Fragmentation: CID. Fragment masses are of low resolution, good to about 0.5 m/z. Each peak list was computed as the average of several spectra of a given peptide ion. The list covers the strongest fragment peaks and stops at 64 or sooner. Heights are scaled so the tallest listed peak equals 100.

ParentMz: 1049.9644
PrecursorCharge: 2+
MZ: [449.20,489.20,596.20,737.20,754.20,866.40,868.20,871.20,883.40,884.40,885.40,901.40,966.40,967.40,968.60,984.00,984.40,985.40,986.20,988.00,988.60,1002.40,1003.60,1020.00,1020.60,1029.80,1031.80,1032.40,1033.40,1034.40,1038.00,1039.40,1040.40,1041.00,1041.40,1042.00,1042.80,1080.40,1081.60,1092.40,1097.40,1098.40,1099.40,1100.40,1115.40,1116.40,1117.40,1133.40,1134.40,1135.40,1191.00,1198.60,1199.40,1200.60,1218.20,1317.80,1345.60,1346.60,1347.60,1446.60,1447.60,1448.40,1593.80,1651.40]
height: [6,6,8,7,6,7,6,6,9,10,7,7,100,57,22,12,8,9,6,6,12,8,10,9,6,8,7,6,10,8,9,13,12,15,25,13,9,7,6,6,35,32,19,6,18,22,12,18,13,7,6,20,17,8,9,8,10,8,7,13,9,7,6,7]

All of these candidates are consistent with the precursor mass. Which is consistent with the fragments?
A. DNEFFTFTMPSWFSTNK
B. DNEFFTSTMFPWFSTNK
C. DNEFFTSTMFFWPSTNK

Answer: A
Number of matched b and y ions: 14 for A, 8 for B and 6 for C.

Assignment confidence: 0.99
Peak labels: 449.20 (y4); 489.20 (b4-NH3); 596.20 (y5); 737.20 (b6-NH3); 754.20 (b6); 883.40 (b7-H2O); 884.40 (b7-NH3); 885.40 (b7-NH3 M+1); 901.40 (b7); 966.40 (y8); 967.40 (y8 M+1); 984.40 (b8-H2O); 985.40 (b8-NH3); 1002.40 (b8); 1041.00 (p-H2O 2+); 1080.40 (y9-NH3); 1081.60 (y9-NH3 M+1); 1097.40 (y9); 1115.40 (b9-H2O); 1116.40 (b9-NH3); 1117.40 (b9-NH3 M+1); 1133.40 (b9); 1134.40 (b9 M+1); 1198.60 (y10); 1199.40 (y10 M+1); 1345.60 (y11); 1346.60 (y11 M+1); 1446.60 (y12); 1447.60 (y12 M+1); 1593.80 (y13)